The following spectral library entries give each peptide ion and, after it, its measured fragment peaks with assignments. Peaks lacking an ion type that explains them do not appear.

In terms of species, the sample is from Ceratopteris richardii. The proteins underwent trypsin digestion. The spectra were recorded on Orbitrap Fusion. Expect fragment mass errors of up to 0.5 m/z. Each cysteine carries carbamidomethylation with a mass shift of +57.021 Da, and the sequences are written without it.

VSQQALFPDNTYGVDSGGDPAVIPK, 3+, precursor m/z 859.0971
'357.23','11' (y3)
'609.35','4' (b6-H2O)
'610.34','7' (b6-NH3)
'624.44','10' (y6)
'625.41','4' (y6 M+1)
'627.32','17' (b6)
'628.39','7' (b6 M+1)
'739.42','4' (y7)
'756.33','6' (b7-H2O)
'757.43','9' (b7-NH3)
'758.51','3' (b7-NH3 M+1)
'761.10','4' (b14 2+)
'774.41','56' (b7)
'775.40','20' (b7 M+1)
'795.39','4' (y16 2+)
'796.47','9' (y8)
'797.53','4' (y8 M+1)
'901.64','100' (y18 2+)
'940.46','6' (y10)
'975.20','55' (y19 2+)
'1022.47','4' (y20-H2O 2+)
'1031.64','6' (y20 2+)
'1055.45','9' (y11)
'1056.51','5' (y11 M+1)
'1067.20','3' (y21 2+)
'1110.18','38' (b22 2+)
'1166.74','32' (b23 2+)
Match probability: 99%

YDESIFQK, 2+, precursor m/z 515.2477
'251.12','12' (a2)
'279.11','38' (b2)
'408.09','17' (b3)
'422.29','33' (y3)
'495.12','14' (b4)
'506.03','63' (parent-H2O 2+)
'590.17','10' (b5-H2O)
'608.22','9' (b5)
'622.36','38' (y5)
'623.32','14' (y5 M+1)
'737.23','5' (b6-H2O)
'751.33','100' (y6)
'752.35','37' (y6 M+1)
'866.31','20' (y7 or b7-NH3)
'883.32','7' (b7)
Match probability: 99%

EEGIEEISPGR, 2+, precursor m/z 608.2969
'329.19','28' (y3)
'416.23','100' (y4)
'417.19','11' (y4 M+1)
'529.33','21' (y5)
'540.25','18' (b5-H2O)
'598.94','71' (parent-H2O 2+)
'658.52','19' (y6)
'669.18','27' (b6-H2O)
'772.40','11' (a7)
'782.32','35' (b7-H2O)
'787.30','52' (y7)
'788.29','19' (y7 M+1)
'800.24','42' (b7)
'887.37','10' (b8)
'957.43','15' (y9)
'958.42','9' (y9 M+1)
Match probability: 99%